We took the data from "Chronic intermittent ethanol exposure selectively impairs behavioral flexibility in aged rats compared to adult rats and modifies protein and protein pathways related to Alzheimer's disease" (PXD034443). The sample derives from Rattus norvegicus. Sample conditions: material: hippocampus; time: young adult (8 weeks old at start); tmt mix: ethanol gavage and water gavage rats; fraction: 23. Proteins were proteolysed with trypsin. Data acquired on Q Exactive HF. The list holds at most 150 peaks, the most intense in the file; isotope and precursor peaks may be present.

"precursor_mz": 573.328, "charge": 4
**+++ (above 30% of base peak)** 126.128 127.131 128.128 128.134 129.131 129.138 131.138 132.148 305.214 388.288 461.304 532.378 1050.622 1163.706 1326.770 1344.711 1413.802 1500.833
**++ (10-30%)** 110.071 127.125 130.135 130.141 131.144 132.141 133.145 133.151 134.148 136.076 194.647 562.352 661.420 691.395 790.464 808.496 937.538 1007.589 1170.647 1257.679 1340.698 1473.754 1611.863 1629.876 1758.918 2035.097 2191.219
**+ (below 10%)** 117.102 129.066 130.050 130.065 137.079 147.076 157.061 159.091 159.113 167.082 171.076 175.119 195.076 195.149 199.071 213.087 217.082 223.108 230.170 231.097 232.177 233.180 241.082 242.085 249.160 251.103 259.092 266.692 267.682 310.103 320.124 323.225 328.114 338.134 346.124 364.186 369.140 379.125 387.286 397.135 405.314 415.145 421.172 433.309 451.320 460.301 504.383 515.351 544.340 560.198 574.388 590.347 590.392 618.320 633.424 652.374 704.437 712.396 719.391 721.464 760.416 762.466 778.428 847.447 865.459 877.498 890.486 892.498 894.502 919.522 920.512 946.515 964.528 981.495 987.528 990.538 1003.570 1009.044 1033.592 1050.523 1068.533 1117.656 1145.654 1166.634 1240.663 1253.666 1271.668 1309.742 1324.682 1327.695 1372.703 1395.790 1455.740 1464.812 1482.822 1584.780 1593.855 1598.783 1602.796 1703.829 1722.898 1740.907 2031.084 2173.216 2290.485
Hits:
* VK(+304.21)EESSYLLESNRK(+304.21) (prob. 99%)
Modifications: a TMTpro tag on K2 and a TMTpro tag on K14 | Theoretical neutral mass: 2289.2826 Da | Backbone bonds with an ion: 12 of 13 | Source protein: Protein RUFY3 (Rufy3, Q5FVJ0) | Residues: 316-329
Matched peaks:
- 451.320: y1+ +K(+304.21)
- 721.464: y3+ +NR
- 808.496: y4+ +S
- 937.538: y5+ +E
- 1050.622: y6+ +L
- 1163.706: y7+ +L
- 1326.770: y8+ +Y
- 1413.802: y9+ +S
- 1500.833: y10+ +S
- 1629.876: y11+ +E
- 1758.918: y12+ +E
- 2191.219: y13+ +K(+304.21)
- 532.378: b2+ +VK(+304.21)
- 266.692: b2++
- 661.420: b3+ +E
- 790.464: b4+ +E
- 877.498: b5+ +S
- 964.528: b6+ +S
- 1240.663: b8+ +YL
- 433.309: y1-H2O+
- 590.392: y2-NH3+
- 704.437: y3-NH3+
- 919.522: y5-H2O+
- 920.512: y5-NH3+
- 1033.592: y6-NH3+
- 1309.742: y8-NH3+
- 1395.790: y9-H2O+
- 1611.863: y11-H2O+
- 1740.907: y12-H2O+
- 2173.216: y13-H2O+
- 515.351: b2-NH3+
- 946.515: b6-H2O+
- 504.383: a2+
- 633.424: a3+
- 762.466: a4+
- 1145.654: prec++
- 199.071: int(ES-H2O)
- 217.082: int(ES)
- 223.108: int(SY-CO)
- 231.097: int(EE-CO)
- 241.082: int(EE-H2O)
- 251.103: int(SY)
- 259.092: int(EE)
- 320.124: int(SSY-H2O)
- 328.114: int(EES-H2O)
- 338.134: int(SSY)
- 346.124: int(EES)
- 364.186: int(SYL)
- 544.340: int(K(+304.21)E-H2O)
- 562.352: int(K(+304.21)E)
- 691.395: int(K(+304.21)EE)
- 778.428: int(K(+304.21)EES)
- 136.076: imm. Y
- 305.214: tag ion
- 126.128: tag reporter
- 127.125: tag reporter
- 127.131: tag reporter
- 128.128: tag reporter
- 128.134: tag reporter
- 129.131: tag reporter
- 129.138: tag reporter
- 130.135: tag reporter
- 130.141: tag reporter
- 131.138: tag reporter
- 131.144: tag reporter
- 132.141: tag reporter
- 132.148: tag reporter
- 133.145: tag reporter
- 133.151: tag reporter
- 134.148: tag reporter
- 137.079: imm. Y isotope
- 242.085: int(EE-H2O) isotope